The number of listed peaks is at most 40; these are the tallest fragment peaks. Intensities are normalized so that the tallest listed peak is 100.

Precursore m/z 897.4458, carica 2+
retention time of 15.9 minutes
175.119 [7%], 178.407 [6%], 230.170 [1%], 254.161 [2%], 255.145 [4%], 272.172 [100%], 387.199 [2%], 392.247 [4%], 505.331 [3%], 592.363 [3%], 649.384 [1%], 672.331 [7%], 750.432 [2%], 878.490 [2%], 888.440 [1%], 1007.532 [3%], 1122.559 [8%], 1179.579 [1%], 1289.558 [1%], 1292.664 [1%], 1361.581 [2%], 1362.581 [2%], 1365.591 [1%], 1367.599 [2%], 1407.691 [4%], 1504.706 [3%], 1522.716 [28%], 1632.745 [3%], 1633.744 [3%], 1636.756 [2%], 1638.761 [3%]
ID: [TMTpro]-SLSGTQEDGLDDPR (secure, 99%)
Mods: a TMTpro tag on the N-terminus
Formula: C67[13C]7H121N19[15N]2O30
Share of listed intensity explained: 89%
From protein: Alpha-2-macroglobulin receptor-associated protein (LRPAP1, P30533)
Specificity: one end was not made by the enzyme
Order not fixed by the main ion series: none
Marked peaks:
272.172 → y2
1522.716 → b12
1122.559 → b8
175.119 → y1
672.331 → y6
255.145 → y2-NH3
392.247 → b1
1407.691 → b11
505.331 → b2
1504.706 → b12-H2O
592.363 → b3
1007.532 → b7
750.432 → b5
878.490 → b6
254.161 → y2-H2O
387.199 → y3
1292.664 → b10
1179.579 → b9
649.384 → b4
888.440 → precursor-H2O++
1289.558 → y12

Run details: In terms of species, the sample is from Homo sapiens. Experimental condition: strain: HCT116; material: cell lysate; extract: soluble fraction after 48-58 °C heat gradient; multiplexed treatments: water control, O-acetyl-ADP-ribose, ADP-ribose, nicotinamide, NAD, AMP (1 mM each). Digestion enzyme: trypsin. Setup: Orbitrap Fusion Lumos, HCD.